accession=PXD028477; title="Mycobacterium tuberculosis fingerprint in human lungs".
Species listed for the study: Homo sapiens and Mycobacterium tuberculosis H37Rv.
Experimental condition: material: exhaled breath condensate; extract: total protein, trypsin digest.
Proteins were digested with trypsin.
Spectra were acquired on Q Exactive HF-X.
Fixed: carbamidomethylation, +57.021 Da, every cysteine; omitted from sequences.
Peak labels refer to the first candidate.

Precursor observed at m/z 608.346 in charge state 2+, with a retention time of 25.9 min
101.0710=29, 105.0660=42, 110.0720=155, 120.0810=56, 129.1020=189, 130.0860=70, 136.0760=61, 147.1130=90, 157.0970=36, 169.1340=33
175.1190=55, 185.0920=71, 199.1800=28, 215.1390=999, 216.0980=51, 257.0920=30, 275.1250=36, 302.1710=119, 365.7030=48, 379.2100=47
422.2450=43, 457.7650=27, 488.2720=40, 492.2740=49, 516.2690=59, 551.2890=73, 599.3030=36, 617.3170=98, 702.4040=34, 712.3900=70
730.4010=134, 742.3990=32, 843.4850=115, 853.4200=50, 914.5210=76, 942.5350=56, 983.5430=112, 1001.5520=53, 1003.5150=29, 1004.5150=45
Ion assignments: y2 (215.14); y3 (302.17); b3 (379.21); b4 (516.27); b5 (617.32); b6 (730.40); b6(2+) (365.70); b7 (843.49); b7(2+) (422.25); b8 (914.52); b8(2+) (457.77); b9 (1001.55); b5-18 (599.30); b6-18 (712.39); b9-18 (983.54); b9-18(2+) (492.27); a4 (488.27); a6 (702.40); SP-28 internal (157.10); SP internal (185.09); HH internal (275.13); immonium Q (101.07); immonium H (110.07)
Hits:
#1 IQHHTLLASPV (confident)
Calculated monoisotopic mass: 1214.6772 Da; Explained intensity: 72%; Cleavages seen: 7 of 10; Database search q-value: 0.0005; Source protein: Alpha-2-macroglobulin (A2M, Q7SIH1); Residues: 699-709; Species: Bos taurus; Neutral mass: 1214.677 Da; Cleavage: one end was not made by the enzyme; Stretches of unproven order: I1-H3, P10-V11